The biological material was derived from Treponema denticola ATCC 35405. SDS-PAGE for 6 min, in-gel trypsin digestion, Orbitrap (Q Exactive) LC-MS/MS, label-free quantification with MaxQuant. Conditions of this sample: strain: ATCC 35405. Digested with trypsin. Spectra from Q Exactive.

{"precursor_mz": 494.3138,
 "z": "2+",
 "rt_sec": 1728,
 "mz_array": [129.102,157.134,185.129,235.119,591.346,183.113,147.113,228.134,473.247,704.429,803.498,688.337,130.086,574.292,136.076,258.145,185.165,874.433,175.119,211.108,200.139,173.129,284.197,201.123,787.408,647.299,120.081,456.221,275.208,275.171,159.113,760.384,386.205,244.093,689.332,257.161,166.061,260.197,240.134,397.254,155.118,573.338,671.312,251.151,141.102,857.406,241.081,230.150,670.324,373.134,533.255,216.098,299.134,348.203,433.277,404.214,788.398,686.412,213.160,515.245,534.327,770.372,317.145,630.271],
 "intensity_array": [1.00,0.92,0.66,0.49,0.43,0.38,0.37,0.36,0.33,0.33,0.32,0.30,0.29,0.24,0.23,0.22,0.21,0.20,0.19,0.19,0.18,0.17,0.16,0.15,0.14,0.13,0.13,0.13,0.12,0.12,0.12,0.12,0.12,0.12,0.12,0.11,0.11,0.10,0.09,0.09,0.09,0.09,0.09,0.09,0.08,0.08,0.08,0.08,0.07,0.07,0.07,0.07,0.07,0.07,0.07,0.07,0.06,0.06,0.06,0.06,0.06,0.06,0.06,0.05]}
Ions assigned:
147.113  y1
275.208  y2
433.277  y4
534.327  y5
591.346  y6
704.429  y7
803.498  y8
185.129  b2
284.197  b3
129.102  y1-H2O
130.086  y1-NH3
573.338  y6-H2O
157.134  a2
216.098  internal-GTG
317.145  internal-GTGT
First choice: AIVLGTGTKK [99%]
Elemental formula: C44H82N12O13 | Calculated monoisotopic mass: 986.6124 Da | Share of listed intensity explained: 41% | Bonds covered: 7 of 9 | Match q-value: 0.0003 | From protein: Threonine synthase, putative (TDE_2676, Q73J99) | Position in protein: 130-139 | Taxon: Treponema denticola